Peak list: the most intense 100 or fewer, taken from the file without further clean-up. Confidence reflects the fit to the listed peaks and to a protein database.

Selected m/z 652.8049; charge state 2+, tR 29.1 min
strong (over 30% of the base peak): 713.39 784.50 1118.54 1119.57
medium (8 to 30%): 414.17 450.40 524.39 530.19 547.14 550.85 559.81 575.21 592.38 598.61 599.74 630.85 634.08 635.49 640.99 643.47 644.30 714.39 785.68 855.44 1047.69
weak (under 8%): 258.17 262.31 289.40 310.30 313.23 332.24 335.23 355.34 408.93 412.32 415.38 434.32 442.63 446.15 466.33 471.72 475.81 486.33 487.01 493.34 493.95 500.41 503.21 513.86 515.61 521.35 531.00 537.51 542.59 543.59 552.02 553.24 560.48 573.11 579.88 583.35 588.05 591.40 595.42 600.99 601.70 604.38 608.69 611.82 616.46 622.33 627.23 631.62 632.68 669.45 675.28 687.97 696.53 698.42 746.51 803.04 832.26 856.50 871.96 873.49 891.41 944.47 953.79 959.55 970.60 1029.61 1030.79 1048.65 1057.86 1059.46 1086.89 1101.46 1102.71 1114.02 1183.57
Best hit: YGNDAAGGGQRAPA (99%)
Modifications: none; Elemental formula: C53H81N19O20; Monoisotopic mass: 1303.5905 Da; Bonds covered: 7 of 13; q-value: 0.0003; Protein: Terpenoid/isoprenoid biosynthesis protein (GGE66_006434, A0A7W9ZZN9); Protein positions: 287-300; Taxon: Rhizobium leguminosarum; Neutral mass: 1303.595 Da
Peak assignments: 258.17 y3; 414.17 y4; 713.39 y8; 784.50 y9; 855.44 y10; 970.60 y11; 335.23 b3; 450.40 b4; 521.35 b5; 592.38 b6; 891.41 b10; 1047.69 b11; 1118.54 b12; 559.81 b12^2+; 503.21 b5-H2O; 575.21 b6-NH3; 873.49 b10-H2O; 1029.61 b11-H2O; 1101.46 b12-NH3; 493.34 a5; 524.39 y5-H2O or b11^2+; 714.39 y8 isotope; 785.68 y9 isotope; 856.50 y10 isotope; 1030.79 b11-H2O isotope; 1048.65 b11 isotope; 1119.57 b12 isotope

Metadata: Bacteroids purified from nodules, proteins acetone-precipitated, reduced, alkylated, digested with trypsin/Lys-C, spiked with Hi3 Phos B standard; nanoACQUITY UPLC 100 min gradient, LTQ-Orbitrap. Sample details: material: root nodule bacteroids. The protease here was trypsin. Precursors were fragmented using CID; instrument: LTQ Orbitrap. Fragment m/z values are accurate only to about 0.5.